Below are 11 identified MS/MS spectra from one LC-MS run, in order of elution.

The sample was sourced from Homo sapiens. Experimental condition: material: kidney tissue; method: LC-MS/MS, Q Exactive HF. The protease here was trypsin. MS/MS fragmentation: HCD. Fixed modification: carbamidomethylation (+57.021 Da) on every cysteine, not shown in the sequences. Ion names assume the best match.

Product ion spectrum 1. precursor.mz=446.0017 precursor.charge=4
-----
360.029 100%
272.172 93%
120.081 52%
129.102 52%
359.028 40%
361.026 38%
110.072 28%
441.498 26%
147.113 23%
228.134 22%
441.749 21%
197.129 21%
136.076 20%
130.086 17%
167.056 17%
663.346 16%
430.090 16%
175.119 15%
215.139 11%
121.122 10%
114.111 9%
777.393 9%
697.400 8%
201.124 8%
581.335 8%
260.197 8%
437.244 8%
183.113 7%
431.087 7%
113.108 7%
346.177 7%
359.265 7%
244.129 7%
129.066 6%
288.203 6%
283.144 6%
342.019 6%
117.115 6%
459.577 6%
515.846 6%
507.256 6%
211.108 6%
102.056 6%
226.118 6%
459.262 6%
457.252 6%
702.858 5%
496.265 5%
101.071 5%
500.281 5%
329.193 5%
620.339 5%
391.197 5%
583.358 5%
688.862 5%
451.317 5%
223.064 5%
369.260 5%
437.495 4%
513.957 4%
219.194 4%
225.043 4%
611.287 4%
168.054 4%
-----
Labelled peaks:
102.056 a(1)
110.072 H immonium
129.102 y(1)-H2O
130.086 y(1)-NH3
147.113 y(1)
215.139 a(2)
260.197 y(2)
359.265 y(3)
441.498 precursor-H2O 4+
441.749 precursor-NH3 4+
581.335 b(5)-H2O
583.358 y(5)
697.400 y(6)
702.858 b(12)-H2O 2+
Ranked matches:
1. EIDKLKEDINSHVIK: 0.90
Mass error: +2.6 ppm
Observed mass: 1779.978 Da

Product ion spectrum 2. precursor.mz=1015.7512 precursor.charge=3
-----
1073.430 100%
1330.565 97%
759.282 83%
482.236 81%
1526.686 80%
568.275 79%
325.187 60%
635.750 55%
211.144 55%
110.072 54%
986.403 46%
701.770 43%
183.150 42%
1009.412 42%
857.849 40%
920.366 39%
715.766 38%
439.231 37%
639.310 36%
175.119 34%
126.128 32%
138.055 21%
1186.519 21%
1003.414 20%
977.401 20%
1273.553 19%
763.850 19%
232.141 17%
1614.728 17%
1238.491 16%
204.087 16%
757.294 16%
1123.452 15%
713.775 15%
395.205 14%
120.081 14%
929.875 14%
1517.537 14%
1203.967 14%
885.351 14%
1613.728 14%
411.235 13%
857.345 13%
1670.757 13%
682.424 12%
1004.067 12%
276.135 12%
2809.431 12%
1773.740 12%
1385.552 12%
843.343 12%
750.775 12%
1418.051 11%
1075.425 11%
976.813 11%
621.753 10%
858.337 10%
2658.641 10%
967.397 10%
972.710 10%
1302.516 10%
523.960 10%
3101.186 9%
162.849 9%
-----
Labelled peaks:
110.072 H immonium
175.119 y(1)
232.141 y(2)
395.205 y(3)
482.236 y(4)
757.294 y(6)
763.850 y(14) 2+
858.337 b(15) 2+
885.351 y(7)
986.403 y(8)
1073.430 y(9)
1186.519 y(10)
1238.491 y(22) 2+
1273.553 y(11)
1330.565 y(12)
1526.686 y(14)
1613.728 y(15)
1614.728 y(15) isotope
1773.740 y(16)
Ranked matches:
1. [Acetyl]-LGNNEACSSCHCSPVGSLSTQCDSYGR: 0.90
Mass error: +6.6 ppm
Observed mass: 3044.232 Da

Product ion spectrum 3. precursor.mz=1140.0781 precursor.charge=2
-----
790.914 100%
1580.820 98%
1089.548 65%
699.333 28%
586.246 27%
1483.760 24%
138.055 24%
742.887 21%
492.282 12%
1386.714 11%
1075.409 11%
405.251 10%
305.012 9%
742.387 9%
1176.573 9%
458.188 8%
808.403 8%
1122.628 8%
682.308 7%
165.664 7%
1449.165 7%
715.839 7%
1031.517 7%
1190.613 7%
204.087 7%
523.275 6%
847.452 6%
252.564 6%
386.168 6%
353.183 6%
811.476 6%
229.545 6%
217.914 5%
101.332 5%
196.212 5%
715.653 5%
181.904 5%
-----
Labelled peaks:
386.168 int. EQQ
405.251 int. LPPP
458.188 b(4)
492.282 int. PPPLS
523.275 y(4)
586.246 b(5)
682.308 b(6)-NH3
699.333 b(6)
742.387 y(14) 2+
790.914 y(15) 2+
808.403 y(7)
847.452 y(16) 2+
1031.517 y(19)-NH3 2+
1089.548 y(10)
1176.573 y(11)
1190.613 b(11)
1386.714 y(13)
1483.760 y(14)
1580.820 y(15)
Ranked matches:
1. AEEQQLPPPLSPPSPSTPNHR: 0.90
Mass error: +3.3 ppm
Observed mass: 2278.142 Da

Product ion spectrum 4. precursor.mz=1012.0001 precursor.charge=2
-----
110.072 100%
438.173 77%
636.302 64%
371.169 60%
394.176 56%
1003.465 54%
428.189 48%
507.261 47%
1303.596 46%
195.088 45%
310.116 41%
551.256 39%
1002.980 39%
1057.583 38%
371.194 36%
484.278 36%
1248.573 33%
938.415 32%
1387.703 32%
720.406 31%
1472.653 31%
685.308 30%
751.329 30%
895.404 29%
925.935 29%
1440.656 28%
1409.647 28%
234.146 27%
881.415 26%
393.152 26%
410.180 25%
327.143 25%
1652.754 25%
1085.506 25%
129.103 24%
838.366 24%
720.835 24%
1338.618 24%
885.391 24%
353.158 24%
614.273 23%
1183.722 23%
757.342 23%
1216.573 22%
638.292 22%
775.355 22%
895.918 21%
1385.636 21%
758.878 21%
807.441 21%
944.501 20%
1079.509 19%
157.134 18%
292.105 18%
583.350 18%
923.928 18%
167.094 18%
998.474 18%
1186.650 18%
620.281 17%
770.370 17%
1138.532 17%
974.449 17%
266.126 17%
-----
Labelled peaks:
110.072 H immonium
129.103 y(1)-H2O
157.134 a(2)
234.146 y(2)
371.194 b(4)
394.176 y(3)
484.278 b(5)
507.261 y(4)
583.350 b(6)
636.302 y(5)
720.406 b(7)
720.835 y(12) 2+
751.329 y(6)
758.878 b(14) 2+
770.370 y(13) 2+
807.441 b(8)
838.366 y(7)
944.501 b(9)
1057.583 b(10)
1079.509 y(9)
1216.573 y(10)
1303.596 y(11)
1387.703 b(13)
1440.656 y(12)
Ranked matches:
1. ALADLVHSHIQSN[Deamidated]ELCSK: 0.99
Mass error: +0.8 ppm
Observed mass: 2021.986 Da
Probably mixed in: GDHQLSHYSLAEAWGHGTG [z=2] - b(3) 310.116, y(4) 371.169, y(5) 428.189, b(4) 438.173, b(5) 551.256, y(6) 614.273, b(6) 638.292, y(7) 685.308, b(7) 775.355, y(9) 885.391, b(8) 938.415, y(10) 998.474, y(11) 1085.506, b(10) 1138.532, y(12) 1248.573, b(12) 1338.618, y(13) 1385.636, b(13) 1409.647, y(14) 1472.653, b(15) 1652.754

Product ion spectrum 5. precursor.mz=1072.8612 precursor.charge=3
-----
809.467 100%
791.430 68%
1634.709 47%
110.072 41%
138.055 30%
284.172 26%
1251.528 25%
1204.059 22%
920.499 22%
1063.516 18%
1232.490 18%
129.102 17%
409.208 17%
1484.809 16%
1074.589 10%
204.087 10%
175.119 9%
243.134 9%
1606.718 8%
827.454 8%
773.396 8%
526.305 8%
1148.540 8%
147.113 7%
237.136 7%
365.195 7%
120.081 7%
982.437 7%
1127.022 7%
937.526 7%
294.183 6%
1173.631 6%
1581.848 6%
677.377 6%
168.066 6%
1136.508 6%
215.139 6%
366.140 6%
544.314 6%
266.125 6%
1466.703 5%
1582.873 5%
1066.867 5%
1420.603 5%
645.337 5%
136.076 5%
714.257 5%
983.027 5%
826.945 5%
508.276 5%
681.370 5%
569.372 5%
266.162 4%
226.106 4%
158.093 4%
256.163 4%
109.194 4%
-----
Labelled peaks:
110.072 H immonium
120.081 F immonium
129.102 y(1)-H2O
136.076 Y immonium
147.113 y(1)
215.139 a(2)
237.136 int. VH
243.134 b(2)
266.125 int. HQ
266.162 y(2)-H2O
284.172 y(2)
294.183 int. PPV
365.195 int. VHQ
409.208 int. PPVD
508.276 int. PPVDV
526.305 int. PPAFL
544.314 y(4)
645.337 int. PPVDVH
791.430 y(14) 2+
809.467 y(7)
826.945 y(15) 2+
827.454 y(15) 2+ isotope
920.499 y(8)-NH3
937.526 y(8)
983.027 y(18) 2+
1066.867 precursor-NH3 3+
1074.589 y(9)
1136.508 b(9)
1204.059 b(21) 2+
1251.528 b(10)
1466.703 b(26) 2+
1484.809 y(13)
1581.848 y(14)
1606.718 a(14)
1634.709 b(14)
Ranked matches:
1. LEYCDEAVRDPSQAPPVDVHQPPAFLHK via the M+1 peak: 0.90
Observed mass: 3215.562 Da (M+1 peak)

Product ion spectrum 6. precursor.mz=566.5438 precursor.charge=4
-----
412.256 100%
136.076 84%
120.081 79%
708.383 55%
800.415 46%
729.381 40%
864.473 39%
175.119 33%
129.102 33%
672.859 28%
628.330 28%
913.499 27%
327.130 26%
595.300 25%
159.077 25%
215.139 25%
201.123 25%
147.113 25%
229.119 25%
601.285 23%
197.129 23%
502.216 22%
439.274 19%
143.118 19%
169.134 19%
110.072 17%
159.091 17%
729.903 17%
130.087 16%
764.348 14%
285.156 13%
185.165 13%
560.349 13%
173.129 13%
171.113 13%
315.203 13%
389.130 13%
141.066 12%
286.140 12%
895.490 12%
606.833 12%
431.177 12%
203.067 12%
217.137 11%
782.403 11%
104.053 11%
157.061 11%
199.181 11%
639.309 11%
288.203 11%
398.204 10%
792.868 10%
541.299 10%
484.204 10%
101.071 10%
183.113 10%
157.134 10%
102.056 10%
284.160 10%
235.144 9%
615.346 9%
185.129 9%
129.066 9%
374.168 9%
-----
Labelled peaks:
102.056 E immonium
129.102 y(1)-H2O
130.087 y(1)-NH3
136.076 Y immonium
147.113 y(1)
201.123 y(2)-NH3
203.067 b(2)
285.156 int. NGI
286.140 int. DAV
315.203 y(3)
374.168 int. TTNG
412.256 y(4)
431.177 b(4)
484.204 b(5)-H2O
502.216 b(5)
541.299 y(5)
601.285 b(6)
628.330 y(6)
729.381 y(7)
764.348 b(7)
782.403 y(8)-H2O
800.415 y(8)
895.490 y(9)-H2O
913.499 y(9)
Ranked matches:
1. SDIDAVYVTTNGIIATSEPPAK via the M+1 peak: 0.90
Observed mass: 2262.146 Da (M+1 peak)

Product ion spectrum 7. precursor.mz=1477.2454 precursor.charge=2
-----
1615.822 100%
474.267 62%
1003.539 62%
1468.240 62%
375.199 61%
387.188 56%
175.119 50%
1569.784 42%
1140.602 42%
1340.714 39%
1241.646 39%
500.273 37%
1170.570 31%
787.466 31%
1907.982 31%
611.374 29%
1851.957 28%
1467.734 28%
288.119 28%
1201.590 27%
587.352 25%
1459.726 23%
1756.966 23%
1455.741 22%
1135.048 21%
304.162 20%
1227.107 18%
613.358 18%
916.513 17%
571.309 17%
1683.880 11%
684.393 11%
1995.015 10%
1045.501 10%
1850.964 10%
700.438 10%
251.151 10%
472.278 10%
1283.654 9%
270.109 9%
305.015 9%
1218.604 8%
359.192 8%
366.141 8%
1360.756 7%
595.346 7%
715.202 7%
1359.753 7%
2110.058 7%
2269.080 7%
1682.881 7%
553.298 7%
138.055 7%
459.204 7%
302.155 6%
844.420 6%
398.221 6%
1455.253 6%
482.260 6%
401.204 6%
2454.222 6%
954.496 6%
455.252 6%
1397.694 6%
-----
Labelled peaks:
175.119 y(1)
270.109 b(3)-H2O
288.119 b(3)
304.162 y(2)
359.192 a(4)
375.199 y(3)
387.188 b(4)
459.204 int. LACN
472.278 a(5)
474.267 y(4)
482.260 b(5)-H2O
500.273 b(5)
587.352 y(5)
595.346 b(6)-H2O
613.358 b(6)
684.393 b(7)
700.438 y(6)
787.466 y(7)
844.420 b(8)
916.513 y(8)
954.496 y(18) 2+
1003.539 y(9)
1045.501 b(10)
1135.048 y(21) 2+
1140.602 y(10)
1170.570 y(22) 2+
1218.604 y(23)-NH3 2+
1227.107 y(23) 2+
1241.646 y(11)
1283.654 y(24) 2+
1340.714 y(12)
1397.694 y(26) 2+
1455.741 y(13)
1467.734 precursor-H2O 2+
1468.240 precursor-NH3 2+
1569.784 y(14)
1682.881 y(15)
1683.880 y(15) isotope
1850.964 y(17)
1851.957 y(17) isotope
1907.982 y(18)
1995.015 y(19)
2269.080 y(21)
Ranked matches:
1. GTEVILACNSGPALNDVTHSESLIVAER via the M+1 peak: 0.90
Observed mass: 2952.476 Da (M+1 peak)

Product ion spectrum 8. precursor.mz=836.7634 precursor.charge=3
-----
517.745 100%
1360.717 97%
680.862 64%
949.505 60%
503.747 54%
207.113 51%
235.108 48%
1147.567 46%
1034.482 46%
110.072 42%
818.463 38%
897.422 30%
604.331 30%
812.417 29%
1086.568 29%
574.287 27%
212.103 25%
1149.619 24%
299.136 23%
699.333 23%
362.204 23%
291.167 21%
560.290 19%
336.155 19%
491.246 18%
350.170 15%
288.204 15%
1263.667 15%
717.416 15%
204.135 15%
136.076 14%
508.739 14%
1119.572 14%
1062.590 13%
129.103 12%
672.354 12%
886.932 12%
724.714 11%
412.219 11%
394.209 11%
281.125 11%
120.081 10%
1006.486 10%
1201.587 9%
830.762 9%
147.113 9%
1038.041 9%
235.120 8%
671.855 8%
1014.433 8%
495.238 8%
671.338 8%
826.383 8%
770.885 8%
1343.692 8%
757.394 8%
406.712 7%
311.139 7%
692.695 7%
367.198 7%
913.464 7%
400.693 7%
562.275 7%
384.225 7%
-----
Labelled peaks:
110.072 H immonium
120.081 F immonium
129.103 y(1)-H2O
147.113 y(1)
204.135 y(2)
207.113 a(2)
212.103 int. PN
235.108 b(2)
235.120 int. PH
281.125 int. PNS-H2O
291.167 y(3)
299.136 int. PNS
336.155 b(3)
362.204 y(4)
412.219 int. IPNS
491.246 y(5)
508.739 b(9)-H2O 2+
517.745 b(9) 2+
562.275 int. PHQQA
574.287 b(10) 2+
604.331 y(6)
671.855 y(13)-H2O 2+
672.354 y(13)-NH3 2+
680.862 y(13) 2+
699.333 int. PHQQAH
717.416 y(7)
724.714 y(20) 3+
770.885 b(14)-H2O 2+
818.463 y(8)
826.383 b(7)
830.762 precursor-NH3 3+
886.932 b(16)-H2O 2+
897.422 b(8)
949.505 y(9)
1006.486 a(9)
1034.482 b(9)
1038.041 y(19) 2+
1062.590 y(10)
1086.568 y(20) 2+
1119.572 a(10)
1147.567 b(10)
1149.619 y(11)
1263.667 y(12)
1343.692 y(13)-NH3
1360.717 y(13)
Ranked matches:
1. SFTPHQQAHIPNSIMTILEASGK via the M+1 peak: 0.90
Observed mass: 2507.268 Da (M+1 peak)

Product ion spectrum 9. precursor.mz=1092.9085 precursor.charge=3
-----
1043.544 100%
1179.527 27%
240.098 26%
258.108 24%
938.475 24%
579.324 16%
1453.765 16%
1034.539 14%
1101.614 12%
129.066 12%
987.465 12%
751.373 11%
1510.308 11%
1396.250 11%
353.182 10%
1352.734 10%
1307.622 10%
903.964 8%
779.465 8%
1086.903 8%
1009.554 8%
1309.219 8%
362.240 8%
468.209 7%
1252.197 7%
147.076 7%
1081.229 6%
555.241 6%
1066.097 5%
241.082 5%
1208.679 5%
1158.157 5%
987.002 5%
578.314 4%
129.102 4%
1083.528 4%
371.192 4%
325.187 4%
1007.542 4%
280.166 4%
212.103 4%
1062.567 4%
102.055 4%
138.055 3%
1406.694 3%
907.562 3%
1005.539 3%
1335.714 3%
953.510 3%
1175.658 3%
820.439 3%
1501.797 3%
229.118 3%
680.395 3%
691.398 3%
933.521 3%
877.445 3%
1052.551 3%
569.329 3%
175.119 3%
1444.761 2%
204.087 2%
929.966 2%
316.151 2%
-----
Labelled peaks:
102.055 a(1)
129.102 y(1)-H2O
229.118 int. LD
240.098 b(2)-H2O
241.082 b(2)-NH3
258.108 b(2)
316.151 int. LDS
353.182 b(3)-H2O
362.240 y(3)
371.192 b(3)
468.209 b(4)-H2O
555.241 b(5)-H2O
578.314 y(5)
579.324 y(10)-H2O 2+
691.398 y(6)
820.439 y(7)
929.966 b(17) 2+
933.521 y(8)
1009.554 y(17) 2+
1062.567 y(9)
1066.097 y(18) 2+
1086.903 precursor-H2O 3+
1101.614 y(19) 2+
1158.157 y(20) 2+
1175.658 y(10)
1208.679 y(21) 2+
1252.197 y(22) 2+
1309.219 y(23) 2+
1352.734 y(24) 2+
1396.250 y(25) 2+
1444.761 y(26)-H2O 2+
1453.765 y(26) 2+
1501.797 y(27)-NH3 2+
1510.308 y(27) 2+
Ranked matches:
1. EQLDSSNSTIAILQTEKDKLELEITDSKK: 0.99
Mass error: +1.6 ppm
Observed mass: 3275.704 Da

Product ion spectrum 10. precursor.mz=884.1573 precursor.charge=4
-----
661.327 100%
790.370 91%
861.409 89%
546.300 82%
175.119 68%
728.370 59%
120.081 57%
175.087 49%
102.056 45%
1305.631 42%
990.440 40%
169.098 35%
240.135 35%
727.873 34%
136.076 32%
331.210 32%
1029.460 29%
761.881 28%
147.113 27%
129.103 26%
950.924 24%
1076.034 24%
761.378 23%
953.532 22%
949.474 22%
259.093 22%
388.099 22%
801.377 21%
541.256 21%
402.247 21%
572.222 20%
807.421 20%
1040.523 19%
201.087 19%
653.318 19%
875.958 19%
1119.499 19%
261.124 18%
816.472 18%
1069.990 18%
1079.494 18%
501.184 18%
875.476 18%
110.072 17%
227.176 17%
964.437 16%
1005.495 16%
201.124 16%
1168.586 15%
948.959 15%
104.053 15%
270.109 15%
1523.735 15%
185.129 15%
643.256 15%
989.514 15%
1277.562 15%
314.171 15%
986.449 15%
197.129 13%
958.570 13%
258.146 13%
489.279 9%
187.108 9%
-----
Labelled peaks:
102.056 E immonium
104.053 M immonium
110.072 H immonium
136.076 Y immonium
169.098 b(2)-H2O
175.119 y(1)
187.108 b(2)
201.087 int. EA
240.135 b(3)-H2O
258.146 b(3)
259.093 int. EE
261.124 int. PY
331.210 y(3)
402.247 y(4)
489.279 y(5)
546.300 y(6)
661.327 y(7)
790.370 y(8)
861.409 y(9)
1029.460 b(18) 2+
1069.990 b(19)-H2O 2+
1119.499 y(11)
1277.562 y(13)
Ranked matches:
1. VSAPYYSSWGTLEYHNAMVVGTEEAEDGSAGVR via the M+1 peak: 0.90
Observed mass: 3532.600 Da (M+1 peak)

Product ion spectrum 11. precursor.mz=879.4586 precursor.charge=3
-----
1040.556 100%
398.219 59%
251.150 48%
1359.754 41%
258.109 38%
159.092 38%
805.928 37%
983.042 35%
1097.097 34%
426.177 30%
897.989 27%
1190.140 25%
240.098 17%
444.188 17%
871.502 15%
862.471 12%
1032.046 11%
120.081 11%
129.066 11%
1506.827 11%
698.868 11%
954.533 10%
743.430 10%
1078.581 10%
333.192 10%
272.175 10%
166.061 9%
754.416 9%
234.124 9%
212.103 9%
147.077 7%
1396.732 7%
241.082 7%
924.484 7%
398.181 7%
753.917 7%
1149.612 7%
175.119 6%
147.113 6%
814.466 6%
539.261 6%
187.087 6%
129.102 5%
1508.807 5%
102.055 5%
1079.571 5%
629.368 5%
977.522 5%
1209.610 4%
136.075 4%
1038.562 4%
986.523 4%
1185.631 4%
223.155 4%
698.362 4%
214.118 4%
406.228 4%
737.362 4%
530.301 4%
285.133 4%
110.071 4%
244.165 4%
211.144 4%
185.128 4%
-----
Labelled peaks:
102.055 a(1)
159.092 W immonium
175.119 y(1)
185.128 int. LA
211.144 int. LP
240.098 b(2)-H2O
241.082 b(2)-NH3
258.109 b(2)
426.177 b(3)-H2O
444.188 b(3)
530.301 y(4)
539.261 b(4)-H2O
629.368 y(5)
805.928 y(13) 2+
862.471 y(14) 2+
871.502 y(7)
897.989 y(15) 2+
954.533 y(16) 2+
983.042 y(17) 2+
986.523 y(8)
1032.046 y(18)-NH3 2+
1040.556 y(18) 2+
1097.097 y(19) 2+
1190.140 y(20) 2+
Ranked matches:
1. EQWLN[Deamidated]GLALPERLEDLEVVQQR: 0.99
Mass error: -2.5 ppm
Observed mass: 2635.354 Da